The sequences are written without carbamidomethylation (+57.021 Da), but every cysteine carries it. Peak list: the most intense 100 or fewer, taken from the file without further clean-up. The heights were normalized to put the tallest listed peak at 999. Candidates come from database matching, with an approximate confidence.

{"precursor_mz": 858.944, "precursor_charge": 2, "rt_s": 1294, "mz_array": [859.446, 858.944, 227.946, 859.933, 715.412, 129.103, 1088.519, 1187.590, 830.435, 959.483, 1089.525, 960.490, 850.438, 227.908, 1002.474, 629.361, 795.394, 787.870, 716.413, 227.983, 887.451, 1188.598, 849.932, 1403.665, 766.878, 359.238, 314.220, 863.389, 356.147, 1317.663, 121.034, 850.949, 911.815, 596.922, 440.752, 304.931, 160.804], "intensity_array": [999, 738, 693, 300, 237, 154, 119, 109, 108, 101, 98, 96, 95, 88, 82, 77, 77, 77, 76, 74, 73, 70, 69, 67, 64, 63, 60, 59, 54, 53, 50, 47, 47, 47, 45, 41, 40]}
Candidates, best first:
#1 KGKSEVEEN(deam)GAVEIAR: 90%
Mods: deamidation on N9
Chemical formula: C71H121N21O28
Theoretical neutral mass: 1715.8690 Da
Intensity explained: 62%
Bond coverage: 7 of 15
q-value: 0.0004
Species: Mus musculus
Peak identities: y3 = 359.238, y7 = 715.412, y8 = 830.435, y9 = 959.483, y10 = 1088.519, y11 = 1187.590, y13 = 1403.665, b3 = 314.220, b6 = 629.361, b8 = 887.451, b9 = 1002.474, a8 = 859.446, parent-H2O^2 = 849.932, parent-NH3^2 = 850.438, parent^2 = 858.944, y7 13C = 716.413, y9 13C = 960.490, y10 13C = 1089.525, y11 13C = 1188.598

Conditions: The study's record names Mus musculus and Heterocephalus glaber. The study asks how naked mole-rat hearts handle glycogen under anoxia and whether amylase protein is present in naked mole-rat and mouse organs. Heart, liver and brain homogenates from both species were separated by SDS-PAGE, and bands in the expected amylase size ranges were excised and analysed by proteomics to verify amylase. Experimental condition: extract: in-gel tryptic digest. Protein digestion was performed with trypsin. Instrument used: Orbitrap Exploris 480. Fragmentation used: HCD.